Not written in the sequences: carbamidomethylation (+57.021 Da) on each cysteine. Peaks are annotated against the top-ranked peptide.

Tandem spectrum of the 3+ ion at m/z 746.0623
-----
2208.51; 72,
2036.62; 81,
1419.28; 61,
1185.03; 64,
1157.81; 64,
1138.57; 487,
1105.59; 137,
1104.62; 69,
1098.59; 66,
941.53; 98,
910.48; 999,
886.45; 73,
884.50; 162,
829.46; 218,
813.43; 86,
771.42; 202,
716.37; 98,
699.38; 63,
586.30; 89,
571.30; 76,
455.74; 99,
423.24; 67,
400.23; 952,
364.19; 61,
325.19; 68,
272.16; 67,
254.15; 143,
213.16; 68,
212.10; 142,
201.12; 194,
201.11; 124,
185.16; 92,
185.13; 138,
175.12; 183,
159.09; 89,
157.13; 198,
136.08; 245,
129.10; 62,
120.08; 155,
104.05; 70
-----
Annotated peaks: {"y7": 910.48, "y9": 1138.57, "imm. Y": 136.08, "b7": 771.42, "int. SL": 201.12, "y1": 175.12, "b8": 884.50, "imm. F": 120.08, "int. PN": 212.10, "y7^2": 455.74, "a2": 185.16, "y4": 586.30, "y6": 813.43, "b5": 571.30, "imm. M": 104.05, "b2": 213.16, "int. PNL": 325.19, "y3": 423.24, "b10": 1098.59, "y5": 699.38}
Top candidate: VLDKDSLLVDPMPNLYFTR
Reliability: near certain
Lower-ranked matches: nothing close
Mods: none
Elemental formula: C102H162N24O30S
Theoretical neutral mass: 2235.1609 Da
Mass error: +1.8 ppm
Protein match: Arginine deiminase (arcA, S6A2A1)
Observed mass: 2235.165 Da
Residues the ladder does not order: V1-L2, D3-D5, S6-L7, V9-D10, P11-M12, F17-T18

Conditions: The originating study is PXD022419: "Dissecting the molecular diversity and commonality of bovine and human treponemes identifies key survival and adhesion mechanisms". Conditions of this sample: organism: Treponema pedis; material: cell pellet. Peptides were produced with trypsin as the protease. Measurements were performed with Q Exactive as the instrument.